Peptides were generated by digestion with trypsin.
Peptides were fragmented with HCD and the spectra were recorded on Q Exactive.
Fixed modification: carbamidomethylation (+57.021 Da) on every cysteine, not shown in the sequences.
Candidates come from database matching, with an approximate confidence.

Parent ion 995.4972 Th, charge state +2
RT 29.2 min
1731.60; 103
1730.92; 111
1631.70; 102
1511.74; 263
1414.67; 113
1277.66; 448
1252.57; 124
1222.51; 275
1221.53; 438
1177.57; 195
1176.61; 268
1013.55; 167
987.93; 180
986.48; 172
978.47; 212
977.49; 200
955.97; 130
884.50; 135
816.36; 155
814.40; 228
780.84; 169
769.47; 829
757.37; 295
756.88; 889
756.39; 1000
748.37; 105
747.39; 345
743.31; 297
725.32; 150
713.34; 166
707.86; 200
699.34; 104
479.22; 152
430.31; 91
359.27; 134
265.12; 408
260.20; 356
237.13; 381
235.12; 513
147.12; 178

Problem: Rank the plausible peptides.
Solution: TYVDPHTYEDPNQAVLK
Posterior probability: 99%

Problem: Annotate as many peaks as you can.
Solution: y1 147.12; y2 260.20; y3 359.27; y4 430.31; y7 769.47; y8 884.50; y9 1013.55; y10 1176.61; y11 1277.66; y12^2 707.86; y13 1511.74; y13^2 756.39; b2 265.12; b4 479.22; b6 713.34; b7 814.40; b10 1221.53; b13^2 780.84; b14 1631.70; b14^2 816.36; y12-NH3^2 699.34; y13-H2O^2 747.39; a2 237.13; precursor-H2O^2 986.48; internal PH 235.12; internal PHTYED 743.31

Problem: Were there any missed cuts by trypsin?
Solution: Count: 0.

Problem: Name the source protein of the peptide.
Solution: Ephrin type-A receptor 2 (EPHA2, P29317), residues 587 to 603.